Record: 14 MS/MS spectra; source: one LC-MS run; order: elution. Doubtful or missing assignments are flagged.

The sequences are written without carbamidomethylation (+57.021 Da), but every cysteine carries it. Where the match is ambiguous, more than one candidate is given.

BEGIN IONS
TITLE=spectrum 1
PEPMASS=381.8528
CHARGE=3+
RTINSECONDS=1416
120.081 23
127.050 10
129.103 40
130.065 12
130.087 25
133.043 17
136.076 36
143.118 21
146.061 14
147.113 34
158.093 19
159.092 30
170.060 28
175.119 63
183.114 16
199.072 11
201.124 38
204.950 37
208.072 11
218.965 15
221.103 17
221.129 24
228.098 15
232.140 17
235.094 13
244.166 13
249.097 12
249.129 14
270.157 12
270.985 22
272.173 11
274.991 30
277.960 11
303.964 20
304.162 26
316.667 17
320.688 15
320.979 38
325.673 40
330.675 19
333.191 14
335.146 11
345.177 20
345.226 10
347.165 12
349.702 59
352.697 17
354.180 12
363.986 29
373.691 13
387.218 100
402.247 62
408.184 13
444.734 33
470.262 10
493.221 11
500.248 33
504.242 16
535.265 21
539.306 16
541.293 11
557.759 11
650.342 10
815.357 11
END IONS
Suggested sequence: GSE(-h2o)DIRAEER
Estimated confidence: moderate, 75%
Could also be: GSED(-h2o)IRAEER [very weak, 10%]; GS(-h2o)EDIRAEER [very weak, 5%]
The fragments leave the site open.
Protein match: Myofilin variant A (778476, A0A8R2C704)
Labelled peaks for the leading candidate: 175.119 y1; 304.162 y2; 504.242 y4; 330.675 y5++; 387.218 y6++; 444.734 y7++; 500.248 y8++; 158.093 y1-NH3; 127.050 b2-H2O; 228.098 a3

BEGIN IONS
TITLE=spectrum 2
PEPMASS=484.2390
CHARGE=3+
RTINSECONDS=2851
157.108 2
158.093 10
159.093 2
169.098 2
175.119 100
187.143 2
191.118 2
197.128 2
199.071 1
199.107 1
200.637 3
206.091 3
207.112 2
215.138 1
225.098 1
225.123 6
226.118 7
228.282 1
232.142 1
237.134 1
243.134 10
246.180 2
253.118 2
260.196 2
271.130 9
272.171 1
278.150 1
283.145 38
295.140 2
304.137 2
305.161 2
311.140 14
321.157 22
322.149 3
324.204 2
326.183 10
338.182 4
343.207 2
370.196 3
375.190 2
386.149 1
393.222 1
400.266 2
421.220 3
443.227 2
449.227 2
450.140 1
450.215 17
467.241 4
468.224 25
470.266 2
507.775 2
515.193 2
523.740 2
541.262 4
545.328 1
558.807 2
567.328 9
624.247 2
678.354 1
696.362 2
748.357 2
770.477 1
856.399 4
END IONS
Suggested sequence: (ac)-EVVPQCEPSHVK
Estimated confidence: very weak, 35%
Could also be: something unlisted [moderate, 65%]
Labelled peaks: 246.180 y2; 470.266 y4; 567.328 y5; 696.362 y6; 856.399 y7; 541.262 y9++; 271.130 b2; 370.196 b3; 467.241 b4; 678.354 y6-H2O; 253.118 b2-H2O; 243.134 a2

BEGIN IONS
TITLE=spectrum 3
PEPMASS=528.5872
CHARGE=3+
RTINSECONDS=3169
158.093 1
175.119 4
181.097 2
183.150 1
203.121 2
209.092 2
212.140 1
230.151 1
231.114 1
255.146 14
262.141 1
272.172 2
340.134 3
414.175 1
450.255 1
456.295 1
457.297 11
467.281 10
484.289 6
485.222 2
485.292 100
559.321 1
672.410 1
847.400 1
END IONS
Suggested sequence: no confident match

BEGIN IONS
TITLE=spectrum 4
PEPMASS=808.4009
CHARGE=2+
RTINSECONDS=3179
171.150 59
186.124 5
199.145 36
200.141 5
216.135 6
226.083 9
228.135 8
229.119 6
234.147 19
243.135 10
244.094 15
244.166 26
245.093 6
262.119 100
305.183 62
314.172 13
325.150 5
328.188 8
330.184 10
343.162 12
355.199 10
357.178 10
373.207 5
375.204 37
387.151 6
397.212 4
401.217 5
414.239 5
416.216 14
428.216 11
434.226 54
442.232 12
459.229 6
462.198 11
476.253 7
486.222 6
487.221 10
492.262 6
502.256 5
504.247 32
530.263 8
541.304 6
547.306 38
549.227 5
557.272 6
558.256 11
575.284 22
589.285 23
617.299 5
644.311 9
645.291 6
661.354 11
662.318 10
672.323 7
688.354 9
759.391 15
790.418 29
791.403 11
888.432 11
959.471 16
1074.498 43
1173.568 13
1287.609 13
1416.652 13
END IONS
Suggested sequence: VVENVDAEAVSEEPK selected as M+1
Estimated confidence: very strong, 99%
Could also be: none
Calculated monoisotopic mass: 1613.7784 Da | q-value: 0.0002
Labelled peaks: 244.166 y2; 373.207 y3; 502.256 y4; 589.285 y5; 688.354 y6; 759.391 y7; 888.432 y8; 959.471 y9; 1074.498 y10; 1173.568 y11; 1287.609 y12; 644.311 y12++; 1416.652 y13; 199.145 b2; 328.188 b3; 442.232 b4; 541.304 b5; 355.199 y3-H2O; 171.150 a2; 414.239 a4; 325.150 int(VEN-H2O); 343.162 int(VEN); 387.151 int(DAEA)

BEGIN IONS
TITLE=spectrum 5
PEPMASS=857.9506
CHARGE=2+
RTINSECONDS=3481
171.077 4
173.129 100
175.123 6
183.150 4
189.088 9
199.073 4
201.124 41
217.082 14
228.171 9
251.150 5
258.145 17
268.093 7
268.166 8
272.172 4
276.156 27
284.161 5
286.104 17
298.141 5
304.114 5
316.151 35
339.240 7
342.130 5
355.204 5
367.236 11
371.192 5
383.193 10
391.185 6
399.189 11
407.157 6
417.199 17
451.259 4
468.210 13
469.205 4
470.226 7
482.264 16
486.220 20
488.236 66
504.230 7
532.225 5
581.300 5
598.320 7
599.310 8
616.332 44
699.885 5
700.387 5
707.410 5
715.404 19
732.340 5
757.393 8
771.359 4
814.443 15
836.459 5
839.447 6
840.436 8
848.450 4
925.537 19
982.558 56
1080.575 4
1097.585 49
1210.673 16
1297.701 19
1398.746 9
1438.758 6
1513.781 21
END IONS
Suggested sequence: TVDTSIDGPIVKPDEK selected as M+1
Estimated confidence: very strong, 99%
Could also be: none
Calculated monoisotopic mass: 1712.8832 Da | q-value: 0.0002
Labelled peaks: 276.156 y2; 391.185 y3; 488.236 y4; 616.332 y5; 715.404 y6; 925.537 y8; 982.558 y9; 1097.585 y10; 1210.673 y11; 1297.701 y12; 1398.746 y13; 699.885 y13++; 1513.781 y14; 757.393 y14++; 201.124 b2; 316.151 b3; 417.199 b4; 504.230 b5; 732.340 b7; 1438.758 b14; 258.145 y2-H2O; 470.226 y4-H2O; 598.320 y5-H2O; 298.141 b3-H2O; 399.189 b4-H2O; 486.220 b5-H2O; 599.310 b6-H2O; 771.359 b8-H2O; 173.129 a2; 848.450 prec-H2O++; 171.077 int(TS-H2O); 189.088 int(TS); 199.073 int(DT-H2O); 217.082 int(DT); 228.171 int(VK); 268.166 int(GPI); 286.104 int(DTS-H2O); 304.114 int(DTS); 342.130 int(PDE); 367.236 int(GPIV); 383.193 int(IDGP); 700.387 y13++ iso1

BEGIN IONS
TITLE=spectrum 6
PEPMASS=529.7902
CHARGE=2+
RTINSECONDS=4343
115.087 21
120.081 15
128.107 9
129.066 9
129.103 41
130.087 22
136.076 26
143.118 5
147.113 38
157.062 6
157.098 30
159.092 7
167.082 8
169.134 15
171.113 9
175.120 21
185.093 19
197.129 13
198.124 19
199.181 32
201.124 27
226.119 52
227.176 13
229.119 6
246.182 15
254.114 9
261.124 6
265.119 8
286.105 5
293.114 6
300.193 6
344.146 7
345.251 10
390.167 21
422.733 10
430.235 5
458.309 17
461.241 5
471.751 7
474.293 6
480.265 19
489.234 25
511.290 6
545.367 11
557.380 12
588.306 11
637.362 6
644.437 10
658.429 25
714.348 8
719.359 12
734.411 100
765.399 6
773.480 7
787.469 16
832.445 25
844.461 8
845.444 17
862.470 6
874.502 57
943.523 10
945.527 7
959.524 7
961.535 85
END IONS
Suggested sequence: (ac)-NEEVSLVVK
Estimated confidence: weak, 40%
Could also be: something unlisted [weak, 60%]
Labelled peaks: 147.113 y1; 246.182 y2; 345.251 y3; 545.367 y5; 644.437 y6; 773.480 y7; 157.062 b1; 286.105 b2; 129.103 y1-H2O; 130.087 y1-NH3; 129.066 a1

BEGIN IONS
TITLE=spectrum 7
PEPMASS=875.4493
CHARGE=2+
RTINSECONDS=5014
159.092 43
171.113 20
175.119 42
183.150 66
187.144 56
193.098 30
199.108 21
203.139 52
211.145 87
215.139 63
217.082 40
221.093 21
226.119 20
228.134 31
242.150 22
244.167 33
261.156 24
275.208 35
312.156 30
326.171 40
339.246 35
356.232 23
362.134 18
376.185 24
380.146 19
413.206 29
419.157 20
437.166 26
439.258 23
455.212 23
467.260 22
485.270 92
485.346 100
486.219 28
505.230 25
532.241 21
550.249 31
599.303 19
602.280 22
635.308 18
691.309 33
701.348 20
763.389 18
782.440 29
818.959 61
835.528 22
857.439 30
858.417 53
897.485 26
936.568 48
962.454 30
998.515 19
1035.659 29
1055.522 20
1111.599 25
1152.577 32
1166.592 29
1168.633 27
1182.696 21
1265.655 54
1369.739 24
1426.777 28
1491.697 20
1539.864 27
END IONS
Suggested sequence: LNKEPTVDTLGYDTLA
Estimated confidence: very strong, 99%
Could also be: none
Calculated monoisotopic mass: 1748.8832 Da | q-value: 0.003 | Protein match: Isochorismatase domain containing protein (733129, Q1HPM9) | Specificity: one end was not made by the enzyme
Labelled peaks: 203.139 y2; 228.134 b2; 356.232 b3; 485.270 b4; 782.440 b7; 998.515 b9; 1111.599 b10; 467.260 b4-H2O

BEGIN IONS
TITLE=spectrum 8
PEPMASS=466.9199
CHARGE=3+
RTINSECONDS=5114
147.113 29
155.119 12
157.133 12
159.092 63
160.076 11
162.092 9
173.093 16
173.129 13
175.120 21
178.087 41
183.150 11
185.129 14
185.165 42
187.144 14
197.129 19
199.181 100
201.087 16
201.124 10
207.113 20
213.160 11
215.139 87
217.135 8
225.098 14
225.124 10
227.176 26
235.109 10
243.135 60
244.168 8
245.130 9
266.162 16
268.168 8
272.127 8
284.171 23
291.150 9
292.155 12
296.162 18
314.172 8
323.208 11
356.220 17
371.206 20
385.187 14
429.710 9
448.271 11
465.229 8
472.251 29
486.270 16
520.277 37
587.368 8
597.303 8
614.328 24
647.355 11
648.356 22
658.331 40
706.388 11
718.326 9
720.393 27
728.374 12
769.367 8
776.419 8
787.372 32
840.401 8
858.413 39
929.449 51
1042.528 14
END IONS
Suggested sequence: LLELAAEWTSHK selected as M+1
Estimated confidence: very strong, 99%
Could also be: none
Calculated monoisotopic mass: 1396.7351 Da | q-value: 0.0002
Labelled peaks: 147.113 y1; 284.171 y2; 371.206 y3; 472.251 y4; 658.331 y5; 787.372 y6; 858.413 y7; 429.710 y7++; 929.449 y8; 465.229 y8++; 1042.528 y9; 227.176 b2; 356.220 b3; 266.162 y2-H2O; 769.367 y6-H2O; 385.187 y6-H2O++; 840.401 y7-H2O; 199.181 a2; 157.133 int(LA-CO); 173.093 int(AE-CO); 185.129 int(LA); 201.087 int(AE); 215.139 int(LE-CO); 225.098 int(SH); 225.124 int(LE-H2O); 243.135 int(LE); 272.127 int(AAE); 296.162 int(ELA-H2O); 314.172 int(ELA); 159.092 imm. W

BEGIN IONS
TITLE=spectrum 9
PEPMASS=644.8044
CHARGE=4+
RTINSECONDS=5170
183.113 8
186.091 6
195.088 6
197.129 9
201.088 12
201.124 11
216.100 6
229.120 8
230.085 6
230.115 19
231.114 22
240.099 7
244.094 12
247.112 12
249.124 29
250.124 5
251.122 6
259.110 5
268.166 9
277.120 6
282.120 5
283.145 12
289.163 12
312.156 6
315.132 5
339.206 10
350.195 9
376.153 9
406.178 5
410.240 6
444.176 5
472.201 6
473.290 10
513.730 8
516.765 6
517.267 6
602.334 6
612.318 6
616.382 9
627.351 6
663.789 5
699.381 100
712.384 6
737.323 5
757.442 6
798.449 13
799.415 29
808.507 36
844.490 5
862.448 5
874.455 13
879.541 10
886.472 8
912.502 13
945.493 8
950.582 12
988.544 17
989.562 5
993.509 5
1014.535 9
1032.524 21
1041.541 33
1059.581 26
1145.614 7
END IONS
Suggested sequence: EFFYQGHNYFYSGHVPELANR selected as M+1
Estimated confidence: strong, 90%
Could also be: none
Calculated monoisotopic mass: 2574.1717 Da | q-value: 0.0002 | Protein match: Lectin 4 C-type lectin (692946, Q2F5Q5)
Labelled peaks: 289.163 y2; 473.290 y4; 602.334 y5; 699.381 y6; 350.195 y6++; 798.449 y7; 277.120 b2; 259.110 b2-H2O; 406.178 b3-H2O; 249.124 a2; 282.120 int(SGH)

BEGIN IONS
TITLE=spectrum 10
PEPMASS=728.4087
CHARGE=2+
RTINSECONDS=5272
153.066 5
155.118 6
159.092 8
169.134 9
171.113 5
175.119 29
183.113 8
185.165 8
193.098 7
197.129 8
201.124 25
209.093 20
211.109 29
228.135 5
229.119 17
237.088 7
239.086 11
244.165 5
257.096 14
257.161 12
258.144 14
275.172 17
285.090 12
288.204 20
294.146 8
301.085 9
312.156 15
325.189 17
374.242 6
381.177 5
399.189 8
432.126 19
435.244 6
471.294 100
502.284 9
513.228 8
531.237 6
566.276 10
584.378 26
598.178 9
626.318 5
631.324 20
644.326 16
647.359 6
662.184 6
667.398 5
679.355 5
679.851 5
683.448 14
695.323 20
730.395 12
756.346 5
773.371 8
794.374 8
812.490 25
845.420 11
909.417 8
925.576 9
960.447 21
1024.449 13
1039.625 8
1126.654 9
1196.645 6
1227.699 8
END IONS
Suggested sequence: (ac)-VSTSNLEVLPVQK
Estimated confidence: strong, 85%
Could also be: something unlisted [very weak, 15%]
Calculated monoisotopic mass: 1454.7981 Da | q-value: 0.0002 | Protein match: Uncharacterized protein (A0A8R2M5H8)
Labelled peaks: 275.172 y2; 374.242 y3; 471.294 y4; 584.378 y5; 683.448 y6; 812.490 y7; 925.576 y8; 1039.625 y9; 1126.654 y10; 1227.699 y11; 229.119 b2; 531.237 b5; 644.326 b6; 773.371 b7; 257.161 y2-H2O; 258.144 y2-NH3; 211.109 b2-H2O; 312.156 b3-H2O; 399.189 b4-H2O; 513.228 b5-H2O; 626.318 b6-H2O; 756.346 b7-NH3; 201.124 a2; 169.134 int(PV-CO); 197.129 int(PV); 228.135 int(NL); 325.189 int(PVQ)

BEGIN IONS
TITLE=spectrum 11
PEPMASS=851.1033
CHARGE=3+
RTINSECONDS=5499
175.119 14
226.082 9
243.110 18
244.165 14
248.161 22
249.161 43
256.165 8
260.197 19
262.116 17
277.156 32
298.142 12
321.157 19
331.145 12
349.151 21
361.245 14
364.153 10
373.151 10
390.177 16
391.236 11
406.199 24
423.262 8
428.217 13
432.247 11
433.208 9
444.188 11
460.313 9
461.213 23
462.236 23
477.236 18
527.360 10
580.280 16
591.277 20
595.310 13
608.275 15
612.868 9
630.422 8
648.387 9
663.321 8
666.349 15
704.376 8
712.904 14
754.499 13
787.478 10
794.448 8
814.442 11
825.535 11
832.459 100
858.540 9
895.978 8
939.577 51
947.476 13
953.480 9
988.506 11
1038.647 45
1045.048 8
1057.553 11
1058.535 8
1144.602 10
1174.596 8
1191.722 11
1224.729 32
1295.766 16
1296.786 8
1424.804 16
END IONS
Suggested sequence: FNQALADYSSSSSPHVIDGIVLTK selected as M+2
Estimated confidence: strong, 90%
Could also be: none
Calculated monoisotopic mass: 2548.2809 Da | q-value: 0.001 | Protein match: Signal recognition particle receptor alpha subunit (778512, Q0N2R5)
Labelled peaks: 248.161 y2; 361.245 y3; 460.313 y4; 630.422 y6; 858.540 y8; 1191.722 y11; 988.506 y19++; 1045.048 y20++; 1144.602 y22++; 262.116 b2; 390.177 b3; 461.213 b4; 939.577 y9-H2O; 373.151 b3-NH3; 444.188 b4-NH3; 256.165 int(ALA)

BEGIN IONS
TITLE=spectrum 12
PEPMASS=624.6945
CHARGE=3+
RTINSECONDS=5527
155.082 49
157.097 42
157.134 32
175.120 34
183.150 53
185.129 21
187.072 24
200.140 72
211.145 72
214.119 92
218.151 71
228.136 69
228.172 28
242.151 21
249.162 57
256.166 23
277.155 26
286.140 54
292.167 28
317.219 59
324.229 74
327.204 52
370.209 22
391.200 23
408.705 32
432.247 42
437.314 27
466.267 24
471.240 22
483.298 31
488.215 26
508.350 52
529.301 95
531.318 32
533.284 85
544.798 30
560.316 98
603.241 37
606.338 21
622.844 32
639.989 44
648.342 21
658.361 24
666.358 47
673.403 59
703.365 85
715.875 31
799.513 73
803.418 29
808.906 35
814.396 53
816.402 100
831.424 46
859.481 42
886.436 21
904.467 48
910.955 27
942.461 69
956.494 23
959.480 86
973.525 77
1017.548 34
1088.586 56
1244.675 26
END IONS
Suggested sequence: YKPLLLAIQQGDVDVAK selected as M+1
Estimated confidence: very strong, 99%
Could also be: none
Calculated monoisotopic mass: 1870.0564 Da | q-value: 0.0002
Labelled peaks: 218.151 y2; 317.219 y3; 432.247 y4; 531.318 y5; 703.365 y7; 831.424 y8; 959.480 y9; 292.167 b2; 799.513 b7; 200.140 y2-H2O; 814.396 y8-NH3; 942.461 y9-NH3; 471.240 y9-H2O++; 286.140 int(DVA); 324.229 int(PLL); 370.209 int(IQQ); 437.314 int(PLLL); 508.350 int(PLLLA)

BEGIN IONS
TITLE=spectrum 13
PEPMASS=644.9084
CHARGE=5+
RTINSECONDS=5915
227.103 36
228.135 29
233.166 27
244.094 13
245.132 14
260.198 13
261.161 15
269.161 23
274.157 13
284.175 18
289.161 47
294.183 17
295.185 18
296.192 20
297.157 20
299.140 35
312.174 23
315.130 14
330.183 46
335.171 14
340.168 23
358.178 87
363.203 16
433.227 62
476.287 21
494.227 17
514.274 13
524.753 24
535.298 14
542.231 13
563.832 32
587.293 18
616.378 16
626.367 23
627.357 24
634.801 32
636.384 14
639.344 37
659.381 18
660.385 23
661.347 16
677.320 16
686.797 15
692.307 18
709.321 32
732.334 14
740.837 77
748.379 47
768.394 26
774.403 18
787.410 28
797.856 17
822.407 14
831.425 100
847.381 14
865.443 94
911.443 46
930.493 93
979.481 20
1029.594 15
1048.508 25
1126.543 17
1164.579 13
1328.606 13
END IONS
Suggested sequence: AMAENIEWHVFPVVNPDGYHYSFTTHR selected as M+3
Estimated confidence: strong, 90%
Could also be: none
Calculated monoisotopic mass: 3216.4876 Da | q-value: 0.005 | Protein match: Peptidase M14 domain-containing protein (A0A8R2GCB3)
Labelled peaks: 312.174 y2; 514.274 y4; 661.347 y5; 748.379 y6; 911.443 y7; 1048.508 y8; 524.753 y8++; 634.801 y10++; 692.307 y11++; 740.837 y12++; 494.227 y12+++; 797.856 y13++; 847.381 y14++; 1328.606 b11; 732.334 y12-NH3++; 315.130 int(AEN)

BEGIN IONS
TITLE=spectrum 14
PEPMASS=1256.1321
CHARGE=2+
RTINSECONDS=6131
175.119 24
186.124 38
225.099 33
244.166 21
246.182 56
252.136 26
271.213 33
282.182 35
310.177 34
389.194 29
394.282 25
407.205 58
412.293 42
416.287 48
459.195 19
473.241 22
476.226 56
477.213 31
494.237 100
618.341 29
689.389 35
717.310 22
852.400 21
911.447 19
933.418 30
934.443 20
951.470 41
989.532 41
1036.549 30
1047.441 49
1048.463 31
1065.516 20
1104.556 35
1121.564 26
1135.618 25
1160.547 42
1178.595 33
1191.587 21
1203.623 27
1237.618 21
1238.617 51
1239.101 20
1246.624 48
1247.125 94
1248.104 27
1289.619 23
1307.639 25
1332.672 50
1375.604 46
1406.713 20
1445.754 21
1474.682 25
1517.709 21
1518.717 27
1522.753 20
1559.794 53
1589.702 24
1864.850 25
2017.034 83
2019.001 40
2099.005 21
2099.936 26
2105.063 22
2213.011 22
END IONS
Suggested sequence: (carb)-LNHSPFNVNIEVDSNVASDAVVK
Estimated confidence: moderate, 80%
Could also be: something unlisted [very weak, 20%]
Labelled peaks: 246.182 y2; 416.287 y4; 618.341 y6; 689.389 y7; 989.532 y10; 1104.556 y11; 1203.623 y12; 1332.672 y13; 1445.754 y14; 1559.794 y15; 2017.034 y19; 1522.753 b13; 1247.125 prec-H2O++

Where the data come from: Sample origin: Bombyx mori. Sample conditions: material: whole animal; time: pupa, day 3 post-pupation; stage: pupa. Enzyme: trypsin. Mass spectrometer Orbitrap Exploris 480, fragmentation HCD.